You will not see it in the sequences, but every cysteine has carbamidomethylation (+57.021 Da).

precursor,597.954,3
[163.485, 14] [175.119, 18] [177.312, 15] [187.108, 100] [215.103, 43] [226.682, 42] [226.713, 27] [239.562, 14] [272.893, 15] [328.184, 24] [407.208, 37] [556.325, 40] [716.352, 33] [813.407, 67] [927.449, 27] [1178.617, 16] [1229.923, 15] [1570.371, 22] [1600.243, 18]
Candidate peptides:
1. DVLYTICNPCGPVQR	99%
Elemental formula: C76H122N22O24S2
Intensity explained: 66%
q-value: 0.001
Organism: Homo sapiens
Precursor neutral mass: 1790.840 Da
Cleavage: one end was not made by the enzyme
Order taken from the database: D1-V2, Y4-C7, G11-Q14
Peak annotations: 187.108 a2, 813.407 y7, 215.103 b2, 556.325 y5, 407.208 y7²⁺, 716.352 y6, 927.449 y8, 328.184 b3, 175.119 y1

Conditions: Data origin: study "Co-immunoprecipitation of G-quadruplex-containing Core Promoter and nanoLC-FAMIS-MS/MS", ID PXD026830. The sample was prepared from Homo sapiens. The study asks how G-quadruplex structures in core promoter DNA influence transcription by identifying nuclear proteins that bind a biotin-labeled G4-forming core promoter DNA. Pull-downs with HEK293T nuclear extract were done with or without the G4-stabilizing ligand TMPyP4 (20 µM). Sample details: strain: HEK293T; material: nuclear extract; extract: pull-down with biotinylated G4-containing core promoter DNA; treatment: TMPyP4; dose: 20 µM. Enzyme: trypsin. Setup: Orbitrap Exploris 480, HCD.